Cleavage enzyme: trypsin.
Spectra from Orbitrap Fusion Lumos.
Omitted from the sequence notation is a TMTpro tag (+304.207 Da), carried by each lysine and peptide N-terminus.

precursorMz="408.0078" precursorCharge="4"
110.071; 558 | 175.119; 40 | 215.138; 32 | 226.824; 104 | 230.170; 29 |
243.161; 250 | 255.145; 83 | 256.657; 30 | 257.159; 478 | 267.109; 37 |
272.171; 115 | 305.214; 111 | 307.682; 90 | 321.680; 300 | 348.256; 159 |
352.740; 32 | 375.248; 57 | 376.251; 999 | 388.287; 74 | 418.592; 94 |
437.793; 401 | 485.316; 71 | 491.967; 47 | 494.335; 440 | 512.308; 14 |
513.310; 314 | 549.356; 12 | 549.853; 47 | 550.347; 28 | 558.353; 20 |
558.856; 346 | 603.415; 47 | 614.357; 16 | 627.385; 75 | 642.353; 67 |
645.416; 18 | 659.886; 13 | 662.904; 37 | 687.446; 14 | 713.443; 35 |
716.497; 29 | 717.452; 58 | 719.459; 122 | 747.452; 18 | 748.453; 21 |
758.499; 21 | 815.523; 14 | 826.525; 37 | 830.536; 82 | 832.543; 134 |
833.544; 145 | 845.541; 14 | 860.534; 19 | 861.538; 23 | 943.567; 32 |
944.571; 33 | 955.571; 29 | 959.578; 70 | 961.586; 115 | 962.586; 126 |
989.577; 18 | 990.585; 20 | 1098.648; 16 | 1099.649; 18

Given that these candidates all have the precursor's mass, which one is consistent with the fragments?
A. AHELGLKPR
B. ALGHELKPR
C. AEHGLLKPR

Candidate A, AHELGLKPR. The counts of b and y ions that match are 13 for A, 6 for B and 9 for C.

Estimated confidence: 99%
Interpreted peaks:
376.25  b1
110.07  Imm-H
257.16  b2^2
494.34  y6^2
437.79  y5^2
558.86  y7^2
513.31  b2
321.68  b3^2
348.26  a1
272.17  y2
305.21  intact tag
418.59  y8^3
255.15  y2-NH3
627.39  y8^2
485.32  a2
642.35  b3
549.85  y7-H2O^2
603.42  internal GLK
175.12  y1
267.11  internal HE
352.74  y3^2
716.50  internal LGLK
550.35  y7-NH3^2
614.36  a3
687.45  y3-NH3